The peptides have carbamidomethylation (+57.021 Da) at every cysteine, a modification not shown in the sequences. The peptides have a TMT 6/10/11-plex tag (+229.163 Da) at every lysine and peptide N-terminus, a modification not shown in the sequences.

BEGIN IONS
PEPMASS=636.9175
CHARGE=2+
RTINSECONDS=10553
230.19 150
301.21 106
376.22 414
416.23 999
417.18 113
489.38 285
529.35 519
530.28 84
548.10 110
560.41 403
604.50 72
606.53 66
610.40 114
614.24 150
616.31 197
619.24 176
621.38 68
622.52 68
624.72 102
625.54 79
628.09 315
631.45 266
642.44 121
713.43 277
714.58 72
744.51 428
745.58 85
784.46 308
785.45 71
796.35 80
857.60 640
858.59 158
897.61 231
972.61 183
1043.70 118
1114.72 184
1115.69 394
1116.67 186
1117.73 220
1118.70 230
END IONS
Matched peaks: y1 +K (376.22) | y2 +L (489.38) | y3 +A (560.41) | y4 +A (631.45) | y5 +I (744.51) | y6 +I (857.60) | y7 +D (972.61) | b1 +A (301.21) | b2 +D (416.23) | b3 +I (529.35) | b4 +I (642.44) | b5 +A (713.43) | b6 +A (784.46) | b7 +L (897.61) | prec-H2O^2 (628.09) | b2+i (417.18) | b3+i (530.28) | b5+i (714.58) | y5+i (745.58) | b6+i (785.45) | y6+i (858.59)
Match: ADIIAALK
Probability correct: 0.99
Mods: only the fixed ones
Monoisotopic mass: 1271.8219 Da
Precursor mass error: -1.1 ppm
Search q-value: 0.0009
Species: Mus musculus

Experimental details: The sample derives from Mus musculus. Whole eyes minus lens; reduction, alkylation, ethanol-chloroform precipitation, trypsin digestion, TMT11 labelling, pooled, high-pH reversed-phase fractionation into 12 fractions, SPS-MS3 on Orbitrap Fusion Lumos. Proteins were proteolysed with trypsin. Run on Orbitrap Fusion Lumos, fragmented with CID. Fragment m/z values are accurate only to about 0.5.